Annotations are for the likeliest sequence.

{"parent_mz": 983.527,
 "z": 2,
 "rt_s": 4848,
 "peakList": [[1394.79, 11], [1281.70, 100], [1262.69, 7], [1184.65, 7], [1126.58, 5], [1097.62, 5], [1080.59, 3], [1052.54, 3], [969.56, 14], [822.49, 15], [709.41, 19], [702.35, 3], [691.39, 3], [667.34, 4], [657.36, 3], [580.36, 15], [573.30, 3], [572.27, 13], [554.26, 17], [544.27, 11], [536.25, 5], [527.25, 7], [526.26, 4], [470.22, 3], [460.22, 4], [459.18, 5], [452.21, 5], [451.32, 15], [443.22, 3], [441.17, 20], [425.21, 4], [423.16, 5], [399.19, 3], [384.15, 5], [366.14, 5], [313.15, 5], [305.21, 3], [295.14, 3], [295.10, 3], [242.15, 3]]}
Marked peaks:
y1+	451.32
y2+	580.36
y3+	709.41
y4+	822.49
y5+	969.56
y6+	1097.62
y7+	1184.65
y8+	1281.70
y9+	1394.79
b6+	459.18
b7+	572.27
y3-H2O+	691.39
y6-NH3+	1080.59
b5-H2O+	384.15
b6-H2O+	441.17
b7-H2O+	554.26
b8-H2O+	667.34
a7+	544.27
AGL internal	242.15
PSQ-H2O internal	295.14
PSQ internal	313.15
PSQF internal	460.22
PSQFL internal	573.30
PSQFLE internal	702.35
intact tag	305.21
Assignment: EGGSAGLIPSQFLEEK(tmtpro) (very strong, 99%)
Intensity explained: 82%
Bond coverage: 10 of 15
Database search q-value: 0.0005
Species: Rattus norvegicus
Precursor neutral mass: 1965.039 Da
Order not fixed by the main ion series: E1-G6

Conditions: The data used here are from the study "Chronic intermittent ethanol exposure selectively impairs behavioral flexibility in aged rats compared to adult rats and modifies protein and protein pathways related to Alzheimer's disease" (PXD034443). The sample material stems from Rattus norvegicus. Experimental condition: material: hippocampus; time: young adult (8 weeks old at start); tmt mix: ethanol gavage and water gavage rats; fraction: 18. Enzyme used for proteolysis: trypsin. The spectra were recorded on Q Exactive HF.